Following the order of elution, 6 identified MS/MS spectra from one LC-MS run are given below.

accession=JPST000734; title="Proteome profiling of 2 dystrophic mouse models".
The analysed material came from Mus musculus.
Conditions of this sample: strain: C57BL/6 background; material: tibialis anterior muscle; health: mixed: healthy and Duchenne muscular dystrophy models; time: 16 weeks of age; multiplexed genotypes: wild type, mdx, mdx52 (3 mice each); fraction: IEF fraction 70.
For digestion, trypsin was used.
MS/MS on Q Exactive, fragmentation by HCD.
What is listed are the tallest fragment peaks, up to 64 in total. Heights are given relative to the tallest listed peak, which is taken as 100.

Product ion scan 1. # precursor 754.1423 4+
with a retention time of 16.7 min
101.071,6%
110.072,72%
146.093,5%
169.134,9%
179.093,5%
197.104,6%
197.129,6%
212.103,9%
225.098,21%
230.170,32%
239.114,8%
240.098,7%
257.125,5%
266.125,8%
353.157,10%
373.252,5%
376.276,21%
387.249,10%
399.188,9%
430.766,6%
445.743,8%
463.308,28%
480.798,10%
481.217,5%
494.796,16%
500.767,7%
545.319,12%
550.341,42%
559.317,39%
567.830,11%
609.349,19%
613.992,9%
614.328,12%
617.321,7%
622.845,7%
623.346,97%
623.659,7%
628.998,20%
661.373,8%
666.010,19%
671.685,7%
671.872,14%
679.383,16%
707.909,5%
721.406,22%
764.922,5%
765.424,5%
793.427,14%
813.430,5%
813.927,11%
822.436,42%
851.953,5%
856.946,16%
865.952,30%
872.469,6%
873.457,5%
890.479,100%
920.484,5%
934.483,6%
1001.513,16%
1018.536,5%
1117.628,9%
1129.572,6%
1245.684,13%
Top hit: [+229.1629]-GK[+229.1629]ESQEQPVSDSHQQPNESSK[+229.1629] - 0.98
Mods: a TMT 6/10/11-plex tag on the N-terminus, a TMT 6/10/11-plex tag on K2 and a TMT 6/10/11-plex tag on K21; Species: Mus musculus
Fragment assignments:
m/z 101.071: imm Q
m/z 110.072: imm H
m/z 169.134: internal PV-CO
m/z 197.104: internal SH-CO
m/z 197.129: internal PV
m/z 212.103: internal PN
m/z 225.098: internal SH
m/z 230.170: tag ion
m/z 257.125: internal QQ
m/z 266.125: internal HQ
m/z 353.157: internal SHQ
m/z 376.276: y1
m/z 387.249: b3^2
m/z 399.188: internal PVSD
m/z 430.766: b4^2
m/z 445.743: y6^2
m/z 463.308: y2
m/z 481.217: internal SHQQ
m/z 494.796: b5^2
m/z 500.767: y7-H2O^2
m/z 550.341: y3
m/z 559.317: b6^2
m/z 623.346: b7^2
m/z 661.373: y4-H2O
m/z 666.010: b14^3
m/z 671.872: b8^2
m/z 679.383: y4
m/z 721.406: b9^2
m/z 764.922: b10^2
m/z 765.424: b10^2 isotope
m/z 793.427: y5
m/z 813.430: b11-H2O^2
m/z 813.927: b11-NH3^2
m/z 822.436: b11^2
m/z 856.946: b12-H2O^2
m/z 865.952: b12^2
m/z 872.469: y6-H2O
m/z 873.457: y6-NH3
m/z 890.479: y6
m/z 934.483: b13^2
m/z 1001.513: y7-NH3
m/z 1018.536: y7
m/z 1117.628: b6
m/z 1129.572: y8-NH3
m/z 1245.684: b7

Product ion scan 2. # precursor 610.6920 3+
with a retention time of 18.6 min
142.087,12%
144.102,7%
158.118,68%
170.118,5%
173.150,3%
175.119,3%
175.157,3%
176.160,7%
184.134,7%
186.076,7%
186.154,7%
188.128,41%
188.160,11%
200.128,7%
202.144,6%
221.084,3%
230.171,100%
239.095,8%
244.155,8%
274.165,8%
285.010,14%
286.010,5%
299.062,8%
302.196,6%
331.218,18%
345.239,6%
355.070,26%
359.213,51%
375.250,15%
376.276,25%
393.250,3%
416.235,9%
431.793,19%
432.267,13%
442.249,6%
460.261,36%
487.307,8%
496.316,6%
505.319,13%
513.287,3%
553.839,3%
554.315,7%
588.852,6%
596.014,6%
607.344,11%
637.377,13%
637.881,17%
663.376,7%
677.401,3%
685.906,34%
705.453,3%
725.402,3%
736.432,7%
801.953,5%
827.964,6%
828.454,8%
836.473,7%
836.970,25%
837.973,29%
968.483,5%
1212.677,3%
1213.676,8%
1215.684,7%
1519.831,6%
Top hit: [+229.1629]-ETPPANEK[+229.1629]EK[+229.1629] - 0.99
Mods: a TMT 6/10/11-plex tag on the N-terminus, a TMT 6/10/11-plex tag on K8 and a TMT 6/10/11-plex tag on K10; Species: Mus musculus
Fragment assignments:
m/z 230.171: tag ion
m/z 244.155: y2-H2O^2
m/z 331.218: a1
m/z 359.213: b1
m/z 376.276: y1
m/z 431.793: y3^2
m/z 432.267: a2
m/z 442.249: b2-H2O
m/z 460.261: b2
m/z 487.307: y2-H2O
m/z 496.316: y4^2
m/z 505.319: y2
m/z 588.852: y6^2
m/z 637.377: y7^2
m/z 637.881: y7^2 isotope
m/z 663.376: b8^2
m/z 677.401: y8-NH3^2
m/z 685.906: y8^2
m/z 725.402: b5
m/z 736.432: y9^2
m/z 968.483: b7

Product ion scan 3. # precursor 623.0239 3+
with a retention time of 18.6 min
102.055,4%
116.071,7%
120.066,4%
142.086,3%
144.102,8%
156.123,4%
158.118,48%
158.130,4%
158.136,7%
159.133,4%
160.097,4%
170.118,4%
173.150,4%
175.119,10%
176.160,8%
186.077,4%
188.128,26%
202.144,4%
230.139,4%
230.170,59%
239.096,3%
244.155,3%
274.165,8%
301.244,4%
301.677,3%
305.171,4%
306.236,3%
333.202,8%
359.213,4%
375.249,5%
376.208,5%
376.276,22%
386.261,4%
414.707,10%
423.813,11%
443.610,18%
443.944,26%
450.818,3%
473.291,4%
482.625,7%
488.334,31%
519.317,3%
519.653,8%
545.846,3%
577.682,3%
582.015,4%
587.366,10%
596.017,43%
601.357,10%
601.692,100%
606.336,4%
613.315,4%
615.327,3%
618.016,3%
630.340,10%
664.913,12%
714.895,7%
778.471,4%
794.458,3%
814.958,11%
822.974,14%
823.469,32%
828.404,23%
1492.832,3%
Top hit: [+229.1629]-ERDM[+15.9949]DELK[+229.1629]K[+229.1629] - 0.90
Mods: a TMT 6/10/11-plex tag on the N-terminus, oxidation on M4, a TMT 6/10/11-plex tag on K8 and a TMT 6/10/11-plex tag on K9; Species: Mus musculus
Fragment assignments:
m/z 102.055: imm E
m/z 230.170: tag ion
m/z 359.213: b1
m/z 376.276: y1
m/z 423.813: y3^2
m/z 488.334: y4^2
m/z 545.846: y5^2
m/z 601.692: precursor-CH4SO^3
m/z 613.315: b3-NH3
m/z 630.340: b3
m/z 828.404: b5-CH4SO

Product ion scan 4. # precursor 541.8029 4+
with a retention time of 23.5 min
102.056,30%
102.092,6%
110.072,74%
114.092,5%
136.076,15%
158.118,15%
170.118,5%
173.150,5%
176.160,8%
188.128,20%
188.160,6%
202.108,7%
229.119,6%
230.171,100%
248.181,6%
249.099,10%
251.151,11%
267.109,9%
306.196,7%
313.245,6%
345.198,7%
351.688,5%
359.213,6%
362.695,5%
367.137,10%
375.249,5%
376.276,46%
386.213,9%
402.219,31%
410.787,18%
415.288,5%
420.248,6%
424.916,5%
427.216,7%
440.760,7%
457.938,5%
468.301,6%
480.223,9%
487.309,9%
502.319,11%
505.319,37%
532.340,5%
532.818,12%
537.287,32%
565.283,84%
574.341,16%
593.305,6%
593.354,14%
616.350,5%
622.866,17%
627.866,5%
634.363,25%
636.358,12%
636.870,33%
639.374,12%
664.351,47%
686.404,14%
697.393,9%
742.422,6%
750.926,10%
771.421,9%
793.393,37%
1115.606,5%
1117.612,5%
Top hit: [+229.1629]-DGYVEVSGK[+229.1629]HEEK[+229.1629] - 0.99
Mods: a TMT 6/10/11-plex tag on the N-terminus, a TMT 6/10/11-plex tag on K9 and a TMT 6/10/11-plex tag on K13; Species: Mus musculus
Fragment assignments:
m/z 102.056: imm E
m/z 110.072: imm H
m/z 136.076: imm Y
m/z 229.119: internal VE
m/z 230.171: tag ion
m/z 249.099: internal HE-H2O
m/z 267.109: internal HE
m/z 345.198: b1
m/z 376.276: y1
m/z 386.213: y4^2
m/z 402.219: b2
m/z 415.288: internal GK[+229.1629]
m/z 424.916: y7^3
m/z 457.938: y8^3
m/z 487.309: y2-H2O
m/z 502.319: internal SGK[+229.1629]
m/z 505.319: y2
m/z 537.287: a3
m/z 565.283: b3
m/z 593.354: y6^2
m/z 616.350: y3-H2O
m/z 627.866: y7-H2O^2
m/z 634.363: y3
m/z 636.358: a4
m/z 636.870: y7^2
m/z 639.374: internal SGK[+229.1629]H
m/z 664.351: b4
m/z 686.404: y8^2
m/z 697.393: b9^2
m/z 750.926: y9^2
m/z 771.421: y4
m/z 793.393: b5

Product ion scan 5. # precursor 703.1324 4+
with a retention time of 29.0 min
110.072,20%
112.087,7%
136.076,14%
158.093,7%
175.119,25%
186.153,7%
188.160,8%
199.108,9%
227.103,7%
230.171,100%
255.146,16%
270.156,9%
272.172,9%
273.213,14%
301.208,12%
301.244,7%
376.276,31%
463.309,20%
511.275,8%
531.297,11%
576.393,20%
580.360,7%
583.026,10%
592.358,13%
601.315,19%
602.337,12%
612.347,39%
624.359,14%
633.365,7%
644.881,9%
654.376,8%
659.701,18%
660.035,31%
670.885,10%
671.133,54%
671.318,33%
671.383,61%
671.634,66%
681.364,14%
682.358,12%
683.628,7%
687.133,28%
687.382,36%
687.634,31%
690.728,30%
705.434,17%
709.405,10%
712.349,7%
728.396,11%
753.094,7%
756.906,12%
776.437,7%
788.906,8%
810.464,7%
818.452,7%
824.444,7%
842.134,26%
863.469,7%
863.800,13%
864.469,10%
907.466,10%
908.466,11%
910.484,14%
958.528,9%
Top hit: [+229.1629]-ATEALK[+229.1629]SEEK[+229.1629]PM[+15.9949]DVSAM[+15.9949]PR - 0.90
Mods: a TMT 6/10/11-plex tag on the N-terminus, a TMT 6/10/11-plex tag on K6, a TMT 6/10/11-plex tag on K10, oxidation on M12 and oxidation on M17; Species: Mus musculus
Fragment assignments:
m/z 112.087: imm R-NH3
m/z 158.093: y1-NH3
m/z 175.119: y1
m/z 230.171: tag ion
m/z 255.146: y2-NH3
m/z 272.172: y2
m/z 273.213: a1
m/z 301.208: b1
m/z 531.297: b3
m/z 580.360: b7^2
m/z 592.358: b10^3
m/z 602.337: b4
m/z 612.347: y6-CH4SO
m/z 644.881: b8^2
m/z 687.133: precursor-CH4SO^4
m/z 687.382: precursor-CH4SO^4 isotope
m/z 687.634: precursor-CH4SO^4 2nd isotope
m/z 709.405: b9^2

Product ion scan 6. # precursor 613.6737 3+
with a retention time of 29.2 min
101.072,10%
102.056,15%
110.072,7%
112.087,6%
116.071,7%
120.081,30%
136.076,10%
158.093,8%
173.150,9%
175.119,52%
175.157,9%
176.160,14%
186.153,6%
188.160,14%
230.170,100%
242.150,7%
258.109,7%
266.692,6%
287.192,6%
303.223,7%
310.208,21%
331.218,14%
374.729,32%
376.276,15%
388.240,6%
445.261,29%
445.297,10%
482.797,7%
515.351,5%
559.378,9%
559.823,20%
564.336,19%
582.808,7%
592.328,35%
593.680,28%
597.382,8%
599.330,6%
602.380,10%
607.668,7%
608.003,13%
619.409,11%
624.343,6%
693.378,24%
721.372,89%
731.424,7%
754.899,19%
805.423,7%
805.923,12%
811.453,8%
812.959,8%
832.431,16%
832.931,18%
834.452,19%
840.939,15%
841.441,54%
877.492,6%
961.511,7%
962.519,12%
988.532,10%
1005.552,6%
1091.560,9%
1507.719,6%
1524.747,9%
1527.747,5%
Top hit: [+229.1629]-TGGFEIQEESK[+229.1629]R - 0.99
Mods: a TMT 6/10/11-plex tag on the N-terminus and a TMT 6/10/11-plex tag on K11; Species: Mus musculus
Fragment assignments:
m/z 101.072: imm Q
m/z 102.056: imm E
m/z 112.087: imm R-NH3
m/z 120.081: imm F
m/z 158.093: y1-NH3
m/z 175.119: y1
m/z 230.170: tag ion
m/z 242.150: internal IQ
m/z 258.109: internal QE
m/z 266.692: y2^2
m/z 303.223: a1
m/z 310.208: y3^2
m/z 331.218: b1
m/z 374.729: y4^2
m/z 388.240: b2
m/z 445.261: b3
m/z 445.297: internal SK[+229.1629]
m/z 515.351: y2-NH3
m/z 559.823: y7^2
m/z 564.336: a4
m/z 592.328: b4
m/z 602.380: y3-NH3
m/z 607.668: precursor-H2O^3
m/z 608.003: precursor-H2O^3 isotope
m/z 619.409: y3
m/z 624.343: y8^2
m/z 693.378: a5
m/z 721.372: b5
m/z 731.424: y4-NH3
m/z 754.899: y11^2
m/z 834.452: b6
m/z 877.492: y5
m/z 962.519: b7
m/z 988.532: y6-NH3
m/z 1005.552: y6
m/z 1091.560: b8